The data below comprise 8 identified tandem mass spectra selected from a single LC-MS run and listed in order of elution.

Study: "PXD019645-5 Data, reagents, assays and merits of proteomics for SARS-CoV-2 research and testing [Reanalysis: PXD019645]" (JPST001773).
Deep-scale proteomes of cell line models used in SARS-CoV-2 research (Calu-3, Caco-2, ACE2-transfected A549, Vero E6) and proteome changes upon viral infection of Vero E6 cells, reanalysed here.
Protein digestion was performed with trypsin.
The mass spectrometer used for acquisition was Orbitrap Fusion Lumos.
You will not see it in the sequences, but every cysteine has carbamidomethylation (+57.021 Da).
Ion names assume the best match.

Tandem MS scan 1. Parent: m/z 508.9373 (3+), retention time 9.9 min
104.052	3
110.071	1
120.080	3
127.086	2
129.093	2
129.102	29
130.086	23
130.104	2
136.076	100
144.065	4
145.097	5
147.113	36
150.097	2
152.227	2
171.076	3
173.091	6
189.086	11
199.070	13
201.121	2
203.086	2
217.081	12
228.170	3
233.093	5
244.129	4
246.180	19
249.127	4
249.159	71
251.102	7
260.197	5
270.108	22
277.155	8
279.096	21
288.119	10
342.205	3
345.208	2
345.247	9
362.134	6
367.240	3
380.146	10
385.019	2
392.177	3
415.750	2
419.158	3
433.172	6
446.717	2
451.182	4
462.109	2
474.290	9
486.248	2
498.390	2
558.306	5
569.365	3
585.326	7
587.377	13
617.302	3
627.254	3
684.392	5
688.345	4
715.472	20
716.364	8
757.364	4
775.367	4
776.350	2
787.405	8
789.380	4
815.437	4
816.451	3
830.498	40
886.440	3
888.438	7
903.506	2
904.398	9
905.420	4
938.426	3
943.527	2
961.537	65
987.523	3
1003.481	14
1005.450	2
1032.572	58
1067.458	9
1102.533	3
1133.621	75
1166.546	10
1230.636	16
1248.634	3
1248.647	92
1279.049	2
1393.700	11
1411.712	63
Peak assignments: 136.076 Imm-Y, 1248.647 y(11), 1133.621 y(10), 249.159 a(2), 961.537 y(8), 1411.712 y(12), 1032.572 y(9), 830.498 y(7), 147.113 y(1), 129.102 y(1)-H2O, 130.086 y(1)-NH3, 270.108 int. DTA-H2O, 279.096 int. YD, 715.472 y(6), 246.180 y(2), 1230.636 y(11)-H2O, 587.377 y(5), 199.070 int. DT-H2O, 217.081 int. DT, 189.086 int. DT-CO, 1393.700 y(12)-H2O, 380.146 int. YDT, 288.119 int. DTA, 474.290 y(4), 345.247 y(3), 277.155 b(2), 251.102 int. YD-CO, 173.091 int. TA, 362.134 int. YDT-H2O, 145.097 int. TA-CO, 558.306 y(10)-H2O 2+, 451.182 int. YDTA, 244.129 int. DK, 228.170 y(2)-H2O, 392.177 b(3), 104.052 Imm-M, 938.426 b(8), 569.365 y(5)-H2O, 419.158 int. DTAM, 415.750 y(7) 2+, 943.527 y(8)-H2O, 130.104 y(1)-H2O iso1, 203.086 int. AM
Candidates:
1. LYDTAMDKLEVVK, 0.99
Precursor neutral mass: 1523.790 Da | Stretches of unproven order: none

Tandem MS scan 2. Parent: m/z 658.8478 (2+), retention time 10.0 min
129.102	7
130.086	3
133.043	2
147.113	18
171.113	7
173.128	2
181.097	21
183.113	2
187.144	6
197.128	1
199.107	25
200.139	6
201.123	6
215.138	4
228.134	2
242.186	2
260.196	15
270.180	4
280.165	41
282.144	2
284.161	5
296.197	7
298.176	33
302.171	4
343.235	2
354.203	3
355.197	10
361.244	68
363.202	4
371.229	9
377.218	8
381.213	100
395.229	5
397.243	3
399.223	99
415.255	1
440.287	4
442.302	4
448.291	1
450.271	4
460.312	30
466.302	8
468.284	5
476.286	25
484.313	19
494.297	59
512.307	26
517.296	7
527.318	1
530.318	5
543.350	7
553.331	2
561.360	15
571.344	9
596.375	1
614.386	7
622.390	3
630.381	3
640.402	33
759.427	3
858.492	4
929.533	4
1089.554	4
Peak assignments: 147.113 y(1), 517.296 y(5), 129.102 y(1)-H2O, 200.139 a(2), 858.492 y(8), 1089.554 y(10), 929.533 y(9), 759.427 y(7), 130.086 y(1)-NH3, 630.381 y(6), 228.134 b(2), 133.043 Imm-C(cam)
Candidates:
1. NLCAVELPSSVK, 0.90
Precursor neutral mass: 1315.681 Da | Stretches of unproven order: N1-L2, P8-V11

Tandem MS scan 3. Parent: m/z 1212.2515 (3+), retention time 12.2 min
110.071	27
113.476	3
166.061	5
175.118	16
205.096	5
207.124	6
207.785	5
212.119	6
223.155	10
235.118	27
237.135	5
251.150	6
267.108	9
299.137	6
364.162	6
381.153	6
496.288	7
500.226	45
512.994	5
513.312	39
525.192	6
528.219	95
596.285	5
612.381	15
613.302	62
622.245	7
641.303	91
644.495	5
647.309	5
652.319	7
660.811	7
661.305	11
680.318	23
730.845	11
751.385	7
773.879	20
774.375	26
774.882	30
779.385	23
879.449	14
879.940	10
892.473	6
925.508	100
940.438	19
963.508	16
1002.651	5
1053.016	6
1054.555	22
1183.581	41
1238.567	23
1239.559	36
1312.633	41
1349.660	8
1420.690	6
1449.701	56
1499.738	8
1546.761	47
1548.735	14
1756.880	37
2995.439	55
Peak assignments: 925.508 y(8), 528.219 b(5), 641.303 b(6), 1449.701 y(12), 500.226 a(5), 1312.633 y(11), 1183.581 y(10), 513.312 y(4), 1756.880 y(15), 774.882 y(13) 2+ iso2, 235.118 int. PH, 110.071 Imm-H, 774.375 y(13) 2+ iso1, 680.318 int. PNSPFH, 1054.555 y(9), 773.879 y(13) 2+, 175.118 y(1), 612.381 y(5), 223.155 int. HI-CO, 267.108 int. EH, 622.245 int. PHEEE, 660.811 b(12) 2+, 496.288 y(4)-NH3, 251.150 int. HI, 364.162 int. PHE, 525.192 int. HEEE, 299.137 int. PNS, 207.124 int. PH-CO, 381.153 int. GGEH, 237.135 int. HV, 205.096 b(2)
Candidates:
1. FGGEHIPNSPFHVLACDPLPHEEEPSEVPQLR, 0.90
Precursor neutral mass: 3633.733 Da | Stretches of unproven order: F1-G2, G3-H5, P7-H12, V13-D17, P18-L19, P25-E27, P29-L31

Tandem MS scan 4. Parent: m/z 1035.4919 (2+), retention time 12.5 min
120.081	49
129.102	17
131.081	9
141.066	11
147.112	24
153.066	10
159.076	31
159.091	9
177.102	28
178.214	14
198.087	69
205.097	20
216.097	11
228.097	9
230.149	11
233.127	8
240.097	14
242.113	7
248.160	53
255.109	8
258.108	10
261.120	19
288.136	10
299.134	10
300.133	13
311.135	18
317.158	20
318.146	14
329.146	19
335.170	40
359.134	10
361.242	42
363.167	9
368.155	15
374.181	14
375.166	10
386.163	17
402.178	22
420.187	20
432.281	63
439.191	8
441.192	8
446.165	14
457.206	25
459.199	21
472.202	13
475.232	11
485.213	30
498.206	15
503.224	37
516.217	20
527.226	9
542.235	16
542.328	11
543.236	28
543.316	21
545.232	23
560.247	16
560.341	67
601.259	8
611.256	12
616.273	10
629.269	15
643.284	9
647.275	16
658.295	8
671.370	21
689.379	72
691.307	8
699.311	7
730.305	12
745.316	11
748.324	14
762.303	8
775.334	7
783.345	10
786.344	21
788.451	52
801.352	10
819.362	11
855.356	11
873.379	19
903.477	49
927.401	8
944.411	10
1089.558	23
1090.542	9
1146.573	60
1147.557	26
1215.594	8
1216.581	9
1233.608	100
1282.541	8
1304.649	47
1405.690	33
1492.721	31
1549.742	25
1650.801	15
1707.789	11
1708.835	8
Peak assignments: 1233.608 y(11), 689.379 y(6), 198.087 b(3)-H2O, 560.341 y(5), 432.281 y(4), 1146.573 y(10), 248.160 y(2), 788.451 y(7), 120.081 Imm-F, 903.477 y(8), 1304.649 y(12), 361.242 y(3), 335.170 a(4), 503.224 b(6)-H2O, 1405.690 y(13), 1492.721 y(14), 159.076 b(2), 177.102 int. GF-CO, 1549.742 y(15), 147.112 y(1), 1089.558 y(9), 402.178 b(5)-H2O, 671.370 y(6)-H2O, 543.316 y(5)-NH3, 420.187 b(5), 205.097 int. GF, 329.146 int. EQA, 311.135 int. EQA-H2O, 129.102 y(1)-H2O, 560.247 b(7)-H2O, 647.275 b(8)-H2O, 1650.801 y(16), 446.165 int. SGWD, 748.324 b(9)-H2O, 240.097 int. EQ-H2O, 472.202 int. DVEQ, 230.149 y(2)-H2O, 1707.789 y(17), 819.362 b(10)-H2O, 216.097 b(3), 141.066 b(2)-H2O, 542.328 y(5)-H2O, 258.108 int. EQ, 359.134 int. GWD, 363.167 b(4), 159.091 Imm-W, 131.081 a(2), 1216.581 y(11)-NH3, 1282.541 b(14), 1215.594 y(11)-H2O
Candidates:
1. GTGFGTGSTASGWDVEQALTK, 0.99
Precursor neutral mass: 2068.969 Da | Stretches of unproven order: G1-T2

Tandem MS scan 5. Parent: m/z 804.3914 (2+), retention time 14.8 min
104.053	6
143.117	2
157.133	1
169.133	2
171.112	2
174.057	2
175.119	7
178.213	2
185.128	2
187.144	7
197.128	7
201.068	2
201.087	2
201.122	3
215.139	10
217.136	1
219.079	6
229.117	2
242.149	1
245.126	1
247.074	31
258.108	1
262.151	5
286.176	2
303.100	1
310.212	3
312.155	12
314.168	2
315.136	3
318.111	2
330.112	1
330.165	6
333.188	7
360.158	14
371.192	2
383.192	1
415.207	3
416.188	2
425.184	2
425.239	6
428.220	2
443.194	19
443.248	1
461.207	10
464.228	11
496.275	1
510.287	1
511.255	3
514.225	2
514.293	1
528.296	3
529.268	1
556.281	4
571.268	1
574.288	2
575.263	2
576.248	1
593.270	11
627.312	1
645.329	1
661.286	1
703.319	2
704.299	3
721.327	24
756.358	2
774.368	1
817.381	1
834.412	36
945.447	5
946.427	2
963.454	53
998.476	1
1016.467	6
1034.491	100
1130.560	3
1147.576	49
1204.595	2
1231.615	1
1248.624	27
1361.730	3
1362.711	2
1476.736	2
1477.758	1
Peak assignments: 1034.491 y(9), 963.454 y(8), 1147.576 y(10), 834.412 y(7), 247.074 b(2), 1248.624 y(11), 721.327 y(6), 443.194 b(4)-H2O, 360.158 b(3), 312.155 int. DLT-H2O, 464.228 y(4), 593.270 y(5), 461.207 b(4), 215.139 int. LT, 187.144 int. LT-CO, 333.188 y(3), 175.119 y(1), 197.128 int. LT-H2O, 330.165 int. DLT, 219.079 a(2), 104.053 Imm-M, 262.151 y(2), 945.447 y(8)-H2O, 556.281 b(5)-H2O, 201.122 int. DL-CO, 704.299 y(6)-NH3, 229.117 int. DL, 946.427 y(8)-NH3, 371.192 int. ELQ, 286.176 int. TLA, 314.168 int. LAE, 703.319 y(6)-H2O, 574.288 b(5), 1476.736 y(13), 201.087 int. AE, 185.128 int. LA, 575.263 y(5)-H2O, 756.358 b(7)-H2O, 242.149 int. LQ, 576.248 y(5)-NH3, 245.126 y(2)-NH3, 258.108 int. QE, 627.312 b(6)-H2O, 998.476 b(9)-NH3, 443.248 int. DLTL, 817.381 y(7)-NH3, 774.368 b(7), 157.133 int. LA-CO, 645.329 b(6)
Candidates:
1. MDLTLAELQEMASR, 0.99
Precursor neutral mass: 1606.768 Da | Stretches of unproven order: none

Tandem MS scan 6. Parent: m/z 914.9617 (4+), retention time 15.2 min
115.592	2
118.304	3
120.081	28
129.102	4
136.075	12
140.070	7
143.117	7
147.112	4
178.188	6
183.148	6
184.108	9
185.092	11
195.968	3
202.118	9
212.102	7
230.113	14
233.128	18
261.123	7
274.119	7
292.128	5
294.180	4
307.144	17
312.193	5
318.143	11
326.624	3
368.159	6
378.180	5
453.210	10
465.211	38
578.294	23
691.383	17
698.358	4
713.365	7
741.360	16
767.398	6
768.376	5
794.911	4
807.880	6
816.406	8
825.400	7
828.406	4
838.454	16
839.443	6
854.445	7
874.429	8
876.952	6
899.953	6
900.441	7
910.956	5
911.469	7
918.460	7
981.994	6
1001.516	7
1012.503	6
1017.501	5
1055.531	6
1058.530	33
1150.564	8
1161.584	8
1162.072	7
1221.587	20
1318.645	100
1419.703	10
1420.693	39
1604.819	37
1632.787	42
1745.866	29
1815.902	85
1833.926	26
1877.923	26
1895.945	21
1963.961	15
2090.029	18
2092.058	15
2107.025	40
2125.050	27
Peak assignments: 1318.645 y(11), 1815.902 b(17)-H2O, 1632.787 b(15)-NH3, 2107.025 b(20)-H2O, 465.211 y(4), 1058.530 y(9), 1745.866 b(16)-NH3, 120.081 Imm-F, 2125.050 b(20), 1833.926 b(17), 1877.923 y(17)-NH3, 578.294 y(5), 1221.587 y(10), 233.128 int. PY-CO, 307.144 y(2), 691.383 y(6), 741.360 int. PYGYFL, 838.454 y(7), 1963.961 b(18)-NH3, 230.113 b(2), 136.075 Imm-Y, 318.143 int. PYG, 1419.703 y(12), 202.118 a(2), 816.406 b(15)-H2O 2+, 1161.584 b(22)-NH3 2+, 261.123 int. PY, 212.102 b(2)-H2O, 825.400 b(15) 2+, 274.119 int. FSG-H2O, 1001.516 y(8), 368.159 int. GYF, 981.994 b(18)-H2O 2+, 378.180 y(3), 292.128 int. FSG, 312.193 int. TPL, 294.180 int. TPL-H2O, 147.112 y(1), 129.102 y(1)-H2O
Candidates:
1. QTPLTCSGHTRPVVDLAFSGITPYGYFLISACK, 0.99
Precursor neutral mass: 3655.818 Da | Stretches of unproven order: Q1-T2, P3-D15, L16-A17, F18-G20

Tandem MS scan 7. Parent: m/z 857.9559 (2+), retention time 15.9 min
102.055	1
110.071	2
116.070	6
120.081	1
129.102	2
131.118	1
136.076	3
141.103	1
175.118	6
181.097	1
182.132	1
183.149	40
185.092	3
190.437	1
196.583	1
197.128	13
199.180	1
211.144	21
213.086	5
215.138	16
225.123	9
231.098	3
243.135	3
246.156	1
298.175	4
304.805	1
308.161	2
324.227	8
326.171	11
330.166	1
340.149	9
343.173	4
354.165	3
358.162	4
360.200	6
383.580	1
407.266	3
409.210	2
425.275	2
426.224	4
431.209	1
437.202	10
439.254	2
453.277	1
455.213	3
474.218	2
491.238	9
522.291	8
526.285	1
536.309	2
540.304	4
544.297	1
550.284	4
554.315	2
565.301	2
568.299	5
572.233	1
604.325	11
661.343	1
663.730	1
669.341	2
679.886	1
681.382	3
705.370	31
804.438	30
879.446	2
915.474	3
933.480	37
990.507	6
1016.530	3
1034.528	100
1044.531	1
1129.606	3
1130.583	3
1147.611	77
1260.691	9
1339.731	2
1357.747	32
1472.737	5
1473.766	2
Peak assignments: 1034.528 y(9), 1147.611 y(10), 183.149 int. PI-CO, 933.480 y(8), 1357.747 y(12), 705.370 y(6), 804.438 y(7), 211.144 int. PI, 215.138 a(2), 326.171 int. LDP, 604.325 y(5), 437.202 b(4)-H2O, 225.123 b(2)-H2O, 491.238 y(4), 1260.691 y(11), 340.149 b(3)-H2O, 324.227 int. PIL, 175.118 y(1), 360.200 y(3), 213.086 int. DP, 568.299 b(5), 343.173 y(3)-NH3, 550.284 b(5)-H2O, 358.162 b(3), 540.304 a(5), 455.213 b(4), 1130.583 y(10)-NH3, 915.474 y(8)-H2O, 231.098 int. TE, 243.135 b(2), 185.092 int. DP-CO, 681.382 b(6), 1129.606 y(10)-H2O, 439.254 int. LDPI, 425.275 int. PILT, 1339.731 y(12)-H2O, 554.315 int. PILTE, 565.301 y(10)-H2O 2+, 246.156 y(2), 330.166 a(3), 102.055 a(1)
Candidates:
1. ELDPILTEVTLMNAR, 0.99
Precursor neutral mass: 1713.897 Da | Stretches of unproven order: E1-L2

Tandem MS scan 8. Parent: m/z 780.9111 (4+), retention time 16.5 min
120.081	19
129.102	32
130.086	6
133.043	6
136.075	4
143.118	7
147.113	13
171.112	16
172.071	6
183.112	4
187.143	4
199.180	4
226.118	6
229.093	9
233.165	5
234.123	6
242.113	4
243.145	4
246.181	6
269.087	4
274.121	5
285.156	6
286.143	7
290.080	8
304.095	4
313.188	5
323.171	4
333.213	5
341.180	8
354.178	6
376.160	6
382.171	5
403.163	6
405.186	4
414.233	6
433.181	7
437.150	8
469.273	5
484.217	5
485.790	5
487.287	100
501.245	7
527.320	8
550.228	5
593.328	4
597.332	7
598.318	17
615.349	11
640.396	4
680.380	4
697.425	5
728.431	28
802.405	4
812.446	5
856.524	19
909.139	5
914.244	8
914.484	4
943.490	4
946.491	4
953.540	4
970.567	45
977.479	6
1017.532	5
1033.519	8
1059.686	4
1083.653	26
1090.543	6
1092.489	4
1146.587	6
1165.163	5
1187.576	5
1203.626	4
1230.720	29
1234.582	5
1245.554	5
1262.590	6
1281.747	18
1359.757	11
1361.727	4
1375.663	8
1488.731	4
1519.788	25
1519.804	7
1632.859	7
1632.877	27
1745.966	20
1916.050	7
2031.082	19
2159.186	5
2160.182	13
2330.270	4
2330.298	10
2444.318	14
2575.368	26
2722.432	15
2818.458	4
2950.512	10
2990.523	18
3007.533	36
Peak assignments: 487.287 y(5), 970.567 y(9), 3007.533 y(27), 129.102 y(1)-H2O, 1230.720 y(11), 728.431 y(7), 1632.877 y(14), 2575.368 y(23), 1083.653 y(10), 1519.788 y(13), 1745.966 y(15), 120.081 Imm-F, 2031.082 y(18), 856.524 y(8), 2990.523 y(27)-NH3, 598.318 y(6)-NH3, 171.112 b(2), 2722.432 y(24), 2444.318 y(22), 147.113 y(1), 2160.182 y(19) iso1, 1359.757 y(12), 615.349 y(6), 2950.512 y(26), 229.093 int. NN, 437.150 int. CEF, 290.080 int. CE, 1375.663 b(13), 341.180 int. PGSV, 143.118 a(2), 1916.050 y(17), 597.332 y(6)-H2O, 433.181 int. GNNF, 1262.590 b(12), 133.043 Imm-C(cam), 172.071 int. GN, 1090.543 b(10), 130.086 y(1)-NH3, 414.233 int. DGLK, 285.156 b(3), 376.160 int. NNF, 403.163 int. LCE, 246.181 y(2), 226.118 int. QP, 469.273 y(5)-H2O, 2159.186 y(19), 1165.163 y(21) 2+, 382.171 b(4)-NH3, 1245.554 b(12)-NH3, 485.790 y(9) 2+, 333.213 y(3), 274.121 int. LC, 1234.582 a(12), 242.113 int. PGS, 243.145 int. NK, 953.540 y(9)-NH3, 2818.458 y(25)-H2O, 304.095 int. MDG, 1488.731 b(14), 1361.727 y(24) 2+, 680.380 y(12) 2+
Candidates:
1. IGNNFMDGLKDGIILCEFINKLQPGSVK, 0.99
Precursor neutral mass: 3119.615 Da | Stretches of unproven order: G8-L9, P24-G25